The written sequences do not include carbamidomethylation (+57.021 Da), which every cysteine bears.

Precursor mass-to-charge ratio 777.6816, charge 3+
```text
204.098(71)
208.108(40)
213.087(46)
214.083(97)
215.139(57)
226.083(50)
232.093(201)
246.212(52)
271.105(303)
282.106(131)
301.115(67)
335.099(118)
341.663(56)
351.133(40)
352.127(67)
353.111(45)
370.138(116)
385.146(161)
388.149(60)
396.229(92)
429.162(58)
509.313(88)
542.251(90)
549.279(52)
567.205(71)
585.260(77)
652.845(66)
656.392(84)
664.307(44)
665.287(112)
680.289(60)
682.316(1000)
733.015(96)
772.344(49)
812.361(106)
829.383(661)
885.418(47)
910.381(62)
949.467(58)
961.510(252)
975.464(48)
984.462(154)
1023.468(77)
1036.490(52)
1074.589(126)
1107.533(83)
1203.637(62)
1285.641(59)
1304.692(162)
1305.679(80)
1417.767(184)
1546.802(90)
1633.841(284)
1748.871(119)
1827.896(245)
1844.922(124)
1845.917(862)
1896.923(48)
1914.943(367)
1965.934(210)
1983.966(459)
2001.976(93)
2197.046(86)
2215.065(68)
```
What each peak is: y2 = 271.105 | y3 = 385.146 | y5 = 585.260 | y6 = 682.316 | y6++ = 341.663 | y7 = 829.383 | y8 = 961.510 | y9 = 1074.589 | y10 = 1203.637 | y11 = 1304.692 | y11++ = 652.845 | y12 = 1417.767 | y13 = 1546.802 | y14 = 1633.841 | y15 = 1748.871 | y16 = 1845.917 | b3 = 232.093 | y6-H2O = 664.307 | y6-NH3 = 665.287 | y7-NH3 = 812.361 | y16-H2O = 1827.896 | y17-H3PO4 = 1914.943 | y18-H3PO4 = 2001.976 | b3-H2O = 214.083 | b4-H2O = 301.115 | b5-H3PO4 = 388.149 | a3 = 204.098 | PD internal = 213.087 | IT internal = 215.139 | LK(+4) internal = 246.212 | PDSE internal = 429.162 | PDSEI internal = 542.251 | PSINH internal = 549.279
Suggested sequence: SGSSS(ph)PDSEITELK(+4)FPSINHD
P(correct): 60%
Competing matches: SGSS(ph)SPDSEITELK(+4)FPSINHD (30%); SGS(ph)SSPDSEITELK(+4)FPSINHD (5%)
Positional isomers that this scan does not fully resolve.
From protein: CTP synthase 1 (CTPS1, P17812); Residues: 571-591; Organism: Homo sapiens; Precursor neutral mass: 2330.023 Da

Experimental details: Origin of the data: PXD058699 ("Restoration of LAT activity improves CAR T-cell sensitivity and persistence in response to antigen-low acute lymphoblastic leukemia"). Sample species: Homo sapiens. The peptides result from digestion with trypsin. Data acquired on Q Exactive HF-X. Note that fragments of known charge are reported as if singly charged.